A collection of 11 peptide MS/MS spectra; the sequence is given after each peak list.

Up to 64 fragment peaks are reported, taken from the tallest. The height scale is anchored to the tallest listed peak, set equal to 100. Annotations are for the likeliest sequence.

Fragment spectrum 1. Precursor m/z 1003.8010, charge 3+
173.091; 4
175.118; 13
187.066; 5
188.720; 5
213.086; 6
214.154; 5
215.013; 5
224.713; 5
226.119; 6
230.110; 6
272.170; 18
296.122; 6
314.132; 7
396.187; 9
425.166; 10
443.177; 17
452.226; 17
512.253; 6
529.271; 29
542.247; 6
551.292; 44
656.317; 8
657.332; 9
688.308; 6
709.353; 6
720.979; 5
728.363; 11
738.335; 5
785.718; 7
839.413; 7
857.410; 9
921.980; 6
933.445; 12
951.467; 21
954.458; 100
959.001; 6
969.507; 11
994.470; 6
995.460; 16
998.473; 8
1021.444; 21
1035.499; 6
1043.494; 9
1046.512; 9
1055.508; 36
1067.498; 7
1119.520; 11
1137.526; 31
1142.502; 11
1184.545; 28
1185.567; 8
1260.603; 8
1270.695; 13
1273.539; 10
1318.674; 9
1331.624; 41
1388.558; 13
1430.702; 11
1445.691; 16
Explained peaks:
175.118  y(1)
213.086  internal PD
226.119  internal QP
296.122  internal PDT-18
314.132  internal PDT
443.177  internal PDTE
452.226  b(4)
512.253  y(5)-17
529.271  y(5)
542.247  internal PDTEV
551.292  b(5)
657.332  y(6)
728.363  y(7)
839.413  y(8)-18
857.410  y(8)
954.458  y(9)
1021.444  b(10)-17
1055.508  y(10)
1119.520  b(11)-18
1137.526  b(11)
1184.545  y(11)
1331.624  y(12)
1430.702  y(13)
Possible sequences:
- SNLHVPGMDSVPDTEVFETPEAQPGAER	90%
Precursor error: -0.3 ppm; Matched intensity: 60%; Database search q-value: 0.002; From protein: Protocadherin-10 (PCDH10, Q9P2E7); Protein's organism: Homo sapiens; Neutral mass: 3008.381 Da

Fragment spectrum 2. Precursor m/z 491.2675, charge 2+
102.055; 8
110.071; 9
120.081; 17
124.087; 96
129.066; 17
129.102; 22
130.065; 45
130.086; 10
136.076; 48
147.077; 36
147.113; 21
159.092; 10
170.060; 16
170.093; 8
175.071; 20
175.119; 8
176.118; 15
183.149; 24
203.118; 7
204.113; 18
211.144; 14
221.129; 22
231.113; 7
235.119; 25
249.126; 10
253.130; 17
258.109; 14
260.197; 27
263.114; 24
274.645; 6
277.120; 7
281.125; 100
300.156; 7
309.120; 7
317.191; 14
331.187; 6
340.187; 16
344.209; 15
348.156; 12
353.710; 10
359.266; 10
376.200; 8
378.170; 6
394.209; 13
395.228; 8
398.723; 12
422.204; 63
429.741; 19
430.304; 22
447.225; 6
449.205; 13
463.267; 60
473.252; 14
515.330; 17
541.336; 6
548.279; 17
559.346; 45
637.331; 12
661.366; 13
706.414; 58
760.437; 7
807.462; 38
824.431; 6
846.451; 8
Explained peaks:
102.055  imm E
120.081  imm F
129.102  y(1)-18
130.086  y(1)-17
147.077  a(2)
147.113  y(1)
175.071  b(2)
258.109  b(3)-18
260.197  y(2)
300.156  internal EAV
348.156  internal FEA
353.710  y(6)(2+)
359.266  y(3)
395.228  y(7)-18(2+)
430.304  y(4)
447.225  internal FEAV
449.205  internal TFEA
541.336  y(5)-18
559.346  y(5)
706.414  y(6)
807.462  y(7)
Possible sequences:
- SSTFEAVLK	99%
Precursor error: +2.6 ppm; Matched intensity: 32%; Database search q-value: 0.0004; From protein: Ras-related protein Rab-32 (RAB32, Q13637); Protein's organism: Homo sapiens; Neutral mass: 980.520 Da

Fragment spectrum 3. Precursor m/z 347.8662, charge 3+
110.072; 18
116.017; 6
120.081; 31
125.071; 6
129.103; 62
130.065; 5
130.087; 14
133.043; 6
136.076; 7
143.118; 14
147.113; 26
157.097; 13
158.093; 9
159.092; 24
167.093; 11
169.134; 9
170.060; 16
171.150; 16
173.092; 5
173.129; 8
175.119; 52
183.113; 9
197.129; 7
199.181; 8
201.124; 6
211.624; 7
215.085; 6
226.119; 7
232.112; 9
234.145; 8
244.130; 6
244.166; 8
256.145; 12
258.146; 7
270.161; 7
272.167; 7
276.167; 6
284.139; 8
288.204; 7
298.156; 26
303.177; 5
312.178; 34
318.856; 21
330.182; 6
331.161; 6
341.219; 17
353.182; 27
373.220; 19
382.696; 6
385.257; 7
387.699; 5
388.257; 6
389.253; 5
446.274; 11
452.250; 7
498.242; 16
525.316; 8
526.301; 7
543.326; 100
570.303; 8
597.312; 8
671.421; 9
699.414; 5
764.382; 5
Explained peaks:
157.097  a(2)
158.093  y(1)-17
159.092  imm W
175.119  y(1)
272.167  y(5)(2+)
288.204  y(2)
318.856  y(8)(3+)
389.253  y(3)
446.274  y(4)
525.316  y(5)-18
526.301  y(5)-17
543.326  y(5)
671.421  y(6)
Possible sequences:
- SPWKPGTLR	99%
Precursor error: +0.1 ppm; Matched intensity: 31%; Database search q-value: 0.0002; From protein: Uncharacterized protein KIAA1671 (KIAA1671, Q9BY89); Protein's organism: Homo sapiens; Neutral mass: 1040.577 Da

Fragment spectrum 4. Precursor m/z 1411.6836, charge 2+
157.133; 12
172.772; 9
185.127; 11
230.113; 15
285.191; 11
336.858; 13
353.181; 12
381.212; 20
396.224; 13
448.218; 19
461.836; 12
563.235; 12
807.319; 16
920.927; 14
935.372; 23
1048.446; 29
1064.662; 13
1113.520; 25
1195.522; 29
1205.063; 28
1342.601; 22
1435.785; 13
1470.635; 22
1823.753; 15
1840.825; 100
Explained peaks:
157.133  a(2)
185.127  b(2)
230.113  internal TQ
381.212  internal PSPV
396.224  b(4)-18
448.218  y(4)
563.235  y(5)
807.319  y(7)
920.927  y(16)(2+)
935.372  y(8)
1048.446  y(9)
1195.522  y(10)
1205.063  y(22)(2+)
1342.601  y(11)
1470.635  y(12)
1840.825  y(16)
Possible sequences:
- ALTQPSPVSTPSSVQFFLQEDDSADR	90%
Precursor error: +4.3 ppm; Matched intensity: 76%; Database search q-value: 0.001; From protein: Anion exchange protein 2 (SLC4A2, P04920); Protein's organism: Homo sapiens; Neutral mass: 2821.353 Da

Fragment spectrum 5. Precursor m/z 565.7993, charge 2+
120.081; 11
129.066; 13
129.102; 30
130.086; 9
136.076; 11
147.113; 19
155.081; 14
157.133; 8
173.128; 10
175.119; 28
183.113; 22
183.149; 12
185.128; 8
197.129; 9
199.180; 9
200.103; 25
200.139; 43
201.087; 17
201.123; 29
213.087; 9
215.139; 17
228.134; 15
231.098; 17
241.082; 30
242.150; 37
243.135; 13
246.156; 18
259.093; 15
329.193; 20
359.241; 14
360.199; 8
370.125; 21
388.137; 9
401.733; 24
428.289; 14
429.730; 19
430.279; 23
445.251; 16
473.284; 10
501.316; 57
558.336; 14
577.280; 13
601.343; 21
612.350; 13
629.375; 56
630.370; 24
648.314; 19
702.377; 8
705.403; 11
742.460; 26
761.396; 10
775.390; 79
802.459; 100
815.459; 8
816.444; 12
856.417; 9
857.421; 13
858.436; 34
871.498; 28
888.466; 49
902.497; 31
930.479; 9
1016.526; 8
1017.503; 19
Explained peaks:
120.081  imm F
129.066  b(2)
175.119  y(1)
200.103  b(3)
246.156  y(2)
401.733  y(7)(2+)
445.251  y(4)
558.336  y(5)
705.403  y(6)
802.459  y(7)
Possible sequences:
- GAAEPFLAQAR	98%
Precursor error: -3.5 ppm; Matched intensity: 19%; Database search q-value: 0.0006; From protein: Rho GTPase-activating protein 39 (ARHGAP39, Q9C0H5); Protein's organism: Homo sapiens; Neutral mass: 1129.584 Da
Another precursor seems to contribute: EEELQAALAR (2+, m/z 565.30): b(2) 259.093, y(3) 359.241, b(3) 388.137, y(4) 430.279, y(5) 501.316, y(6) 629.375, y(7) 742.460, y(8) 871.498

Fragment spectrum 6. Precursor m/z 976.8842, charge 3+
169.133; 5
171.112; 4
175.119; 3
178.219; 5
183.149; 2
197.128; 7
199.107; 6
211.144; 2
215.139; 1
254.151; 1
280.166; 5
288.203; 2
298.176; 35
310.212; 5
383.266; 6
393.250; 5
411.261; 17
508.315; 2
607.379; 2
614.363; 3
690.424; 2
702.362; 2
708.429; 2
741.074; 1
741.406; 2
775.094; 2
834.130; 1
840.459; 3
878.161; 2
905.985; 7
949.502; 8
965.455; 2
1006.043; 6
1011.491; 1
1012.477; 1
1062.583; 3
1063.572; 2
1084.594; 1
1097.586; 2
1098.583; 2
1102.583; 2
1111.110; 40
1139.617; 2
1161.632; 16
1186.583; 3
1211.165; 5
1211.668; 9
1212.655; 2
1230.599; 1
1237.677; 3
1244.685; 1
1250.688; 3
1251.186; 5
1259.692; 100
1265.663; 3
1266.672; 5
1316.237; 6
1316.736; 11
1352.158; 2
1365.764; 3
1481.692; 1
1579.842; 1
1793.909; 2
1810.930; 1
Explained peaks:
169.133  internal PV-28
171.112  a(2)
175.119  y(1)
183.149  internal LP-28
197.128  internal PV
199.107  b(2)
211.144  internal LP
215.139  internal TI
280.166  b(3)-18
298.176  b(3)
310.212  internal PVL
383.266  a(4)
393.250  b(4)-18
411.261  b(4)
508.315  b(5)
607.379  b(6)
614.363  y(5)
690.424  b(7)-18
708.429  b(7)
905.985  y(15)(2+)
949.502  y(16)(2+)
1006.043  y(17)(2+)
1062.583  y(18)(2+)
1063.572  y(8)-17
1111.110  y(19)(2+)
1161.632  y(20)(2+)
1211.165  y(21)(2+)
1211.668  y(21)(2+) isotope
1250.688  y(22)-18(2+)
1251.186  y(22)-17(2+)
1259.692  y(22)(2+)
1316.237  y(23)(2+)
1316.736  y(23)(2+) isotope
1365.764  y(24)(2+)
Possible sequences:
- TPVLPVTPILSPSFSAQLYFRPTIQR	90%
Precursor error: +1.2 ppm; Matched intensity: 85%; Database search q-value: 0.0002; From protein: Phosphatidylinositol 4-phosphate 3-kinase C2 domain-containing subunit alpha (PIK3C2A, O00443); Protein's organism: Homo sapiens; Neutral mass: 2927.631 Da

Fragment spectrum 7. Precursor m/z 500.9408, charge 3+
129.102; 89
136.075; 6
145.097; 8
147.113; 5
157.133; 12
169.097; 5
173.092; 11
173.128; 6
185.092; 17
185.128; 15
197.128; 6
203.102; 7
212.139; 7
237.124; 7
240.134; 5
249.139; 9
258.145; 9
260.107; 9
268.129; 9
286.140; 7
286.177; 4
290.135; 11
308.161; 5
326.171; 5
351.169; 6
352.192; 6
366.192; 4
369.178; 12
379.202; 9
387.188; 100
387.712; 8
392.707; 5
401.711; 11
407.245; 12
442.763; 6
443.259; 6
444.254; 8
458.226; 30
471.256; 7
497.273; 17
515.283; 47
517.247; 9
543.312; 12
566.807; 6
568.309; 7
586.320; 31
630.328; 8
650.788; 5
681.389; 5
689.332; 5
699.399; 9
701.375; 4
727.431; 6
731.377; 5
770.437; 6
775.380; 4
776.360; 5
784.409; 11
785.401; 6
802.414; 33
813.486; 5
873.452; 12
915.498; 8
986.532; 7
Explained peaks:
169.097  b(2)-18
240.134  b(3)-18
258.145  b(3)
286.177  internal TIA
366.192  y(6)(2+)
392.707  y(7)-18(2+)
401.711  y(7)(2+)
731.377  y(6)
784.409  y(7)-18
802.414  y(7)
873.452  y(8)
986.532  y(9)
Possible sequences:
- SVARTIAAELAENR	90%
Precursor error: -3.3 ppm; Matched intensity: 14%; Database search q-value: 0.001; From protein: Myb/SANT-like DNA-binding domain-containing protein 7 (MSANTD7, A0A1W2PQ72); Protein's organism: Homo sapiens; Neutral mass: 1499.801 Da

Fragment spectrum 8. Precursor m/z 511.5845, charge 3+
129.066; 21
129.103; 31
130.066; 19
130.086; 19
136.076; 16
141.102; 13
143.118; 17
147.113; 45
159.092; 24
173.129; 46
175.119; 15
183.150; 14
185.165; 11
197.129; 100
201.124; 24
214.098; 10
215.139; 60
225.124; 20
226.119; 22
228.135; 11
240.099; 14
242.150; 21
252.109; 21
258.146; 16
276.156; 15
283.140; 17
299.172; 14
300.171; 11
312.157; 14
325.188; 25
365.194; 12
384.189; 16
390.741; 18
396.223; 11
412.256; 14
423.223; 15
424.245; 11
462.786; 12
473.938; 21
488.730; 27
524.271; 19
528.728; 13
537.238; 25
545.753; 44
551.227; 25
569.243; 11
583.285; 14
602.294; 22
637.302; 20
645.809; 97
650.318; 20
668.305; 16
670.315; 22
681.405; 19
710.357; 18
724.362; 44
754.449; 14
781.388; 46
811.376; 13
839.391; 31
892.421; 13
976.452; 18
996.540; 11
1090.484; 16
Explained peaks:
129.103  y(1)-18
130.066  y(2)-17(2+)
130.086  y(1)-17
147.113  y(1)
159.092  imm W
173.129  internal IS-28
201.124  internal IS
215.139  a(2)
225.124  b(2)-18
228.135  internal LN
252.109  internal NH
258.146  y(2)-18
276.156  y(2)
312.157  b(3)-18
365.194  internal LNH
423.223  y(3)
488.730  y(7)(2+)
524.271  y(4)
537.238  y(8)-17(2+)
545.753  y(8)(2+)
602.294  y(9)(2+)
637.302  y(10)-17(2+)
645.809  y(10)(2+)
710.357  y(5)
839.391  y(6)
976.452  y(7)
Possible sequences:
- EISLNHEWTFEK	99%
Precursor error: +0.6 ppm; Matched intensity: 49%; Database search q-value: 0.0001; From protein: Volume-regulated anion channel subunit LRRC8D (LRRC8D, Q7L1W4); Protein's organism: Homo sapiens; Neutral mass: 1531.732 Da

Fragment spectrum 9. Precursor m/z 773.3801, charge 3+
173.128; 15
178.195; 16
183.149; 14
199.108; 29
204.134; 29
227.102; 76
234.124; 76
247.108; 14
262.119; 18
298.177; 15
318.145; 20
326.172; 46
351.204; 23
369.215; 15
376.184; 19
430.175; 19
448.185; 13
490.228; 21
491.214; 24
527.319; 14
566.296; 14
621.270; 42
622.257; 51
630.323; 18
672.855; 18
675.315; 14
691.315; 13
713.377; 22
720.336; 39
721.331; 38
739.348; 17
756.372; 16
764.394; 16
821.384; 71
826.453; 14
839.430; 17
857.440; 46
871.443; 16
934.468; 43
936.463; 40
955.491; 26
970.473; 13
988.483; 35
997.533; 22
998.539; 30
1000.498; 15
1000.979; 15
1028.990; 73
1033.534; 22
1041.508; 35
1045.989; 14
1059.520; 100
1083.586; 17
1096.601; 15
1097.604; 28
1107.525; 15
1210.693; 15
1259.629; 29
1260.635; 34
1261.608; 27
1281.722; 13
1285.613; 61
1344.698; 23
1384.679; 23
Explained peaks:
183.149  a(2)
204.134  y(2)
326.172  internal PEV
369.215  internal PIGT
376.184  y(4)
490.228  y(5)
621.270  y(6)
630.323  y(12)(2+)
720.336  y(7)
821.384  y(8)
839.430  b(8)-18
857.440  b(8)
934.468  y(9)
970.473  b(9)-18
988.483  b(9)
1033.534  y(10)
1041.508  b(10)-18
1045.989  y(20)-17(2+)
1059.520  b(10)
1259.629  y(12)
1260.635  y(12) isotope
1285.613  b(12)
1384.679  b(13)
Possible sequences:
- LPIGTPDYMAPEVLTVMNGDGK	90%
Precursor error: -6.4 ppm; Matched intensity: 44%; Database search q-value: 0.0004; From protein: Citron Rho-interacting kinase (CIT, O14578); Protein's organism: Homo sapiens; Neutral mass: 2317.118 Da

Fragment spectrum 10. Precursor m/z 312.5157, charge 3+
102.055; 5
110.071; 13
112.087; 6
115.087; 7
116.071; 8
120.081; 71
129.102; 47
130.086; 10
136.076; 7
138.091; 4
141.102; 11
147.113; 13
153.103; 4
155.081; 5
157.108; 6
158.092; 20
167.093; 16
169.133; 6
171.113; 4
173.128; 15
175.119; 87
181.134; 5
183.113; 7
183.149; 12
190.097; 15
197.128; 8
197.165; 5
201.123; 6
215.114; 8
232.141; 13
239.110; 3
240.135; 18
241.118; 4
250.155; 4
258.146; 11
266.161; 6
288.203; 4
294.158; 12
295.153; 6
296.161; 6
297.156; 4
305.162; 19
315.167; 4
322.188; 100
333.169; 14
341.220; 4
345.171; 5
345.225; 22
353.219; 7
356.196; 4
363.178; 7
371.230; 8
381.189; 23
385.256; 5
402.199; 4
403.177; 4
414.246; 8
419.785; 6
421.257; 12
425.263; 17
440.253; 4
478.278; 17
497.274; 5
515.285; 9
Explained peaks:
102.055  imm E
112.087  imm R-17
120.081  imm F
157.108  y(1)-18
158.092  y(1)-17
173.128  internal LS-28
175.119  y(1)
183.113  internal LS-18
201.123  internal LS
240.135  b(2)-18
241.118  b(2)-17
258.146  b(2)
305.162  y(2)-17
322.188  y(2)
353.219  b(3)-18
371.230  b(3)
421.257  y(3)
440.253  b(4)-18
478.278  y(4)
497.274  b(5)-18
515.285  b(5)
Possible sequences:
- KELSGVFR	99%
Precursor error: +1.8 ppm; Matched intensity: 52%; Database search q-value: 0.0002; From protein: Insulin receptor substrate 4 (IRS4, O14654); Protein's organism: Homo sapiens; Neutral mass: 934.525 Da

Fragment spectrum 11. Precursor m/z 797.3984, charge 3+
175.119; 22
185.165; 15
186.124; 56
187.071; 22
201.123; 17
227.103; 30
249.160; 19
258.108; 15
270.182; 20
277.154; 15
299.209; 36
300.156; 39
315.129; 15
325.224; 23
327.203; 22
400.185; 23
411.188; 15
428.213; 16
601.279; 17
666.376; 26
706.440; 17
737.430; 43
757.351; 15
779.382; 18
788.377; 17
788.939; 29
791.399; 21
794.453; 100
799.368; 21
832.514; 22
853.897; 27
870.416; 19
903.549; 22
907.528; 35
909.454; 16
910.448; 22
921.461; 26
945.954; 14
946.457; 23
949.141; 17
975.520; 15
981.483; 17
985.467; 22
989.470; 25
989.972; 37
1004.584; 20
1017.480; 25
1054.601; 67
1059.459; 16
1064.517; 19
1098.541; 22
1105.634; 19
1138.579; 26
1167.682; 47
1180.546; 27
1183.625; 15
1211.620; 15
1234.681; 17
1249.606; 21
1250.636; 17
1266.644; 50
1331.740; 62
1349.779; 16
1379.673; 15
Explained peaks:
258.108  b(2)
400.185  b(4)
666.376  y(13)(2+)
791.399  prec-18(3+)
799.368  b(9)
832.514  y(8)
903.549  y(9)
1004.584  y(10)
1059.459  b(11)
1105.634  y(11)
1234.681  y(12)
1331.740  y(13)
Possible sequences:
- QEAASTGPGMEPETTATTILASVK	90%
Precursor error: +2.1 ppm; Matched intensity: 18%; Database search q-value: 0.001; From protein: Plakophilin-4 (PKP4, Q99569); Protein's organism: Homo sapiens; Neutral mass: 2389.173 Da

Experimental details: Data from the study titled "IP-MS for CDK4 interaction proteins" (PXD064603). organism=Homo sapiens. Sample details: strain: HEK-293T; material: cells; genotype: Flag empty vector; treatment: anti-Flag immunoprecipitation; time: 48 h after transfection; extract: Flag M2-agarose pull-down, SDS-PAGE. For digestion, trypsin was used. MS2 spectra: HCD, acquired on Orbitrap Fusion Lumos.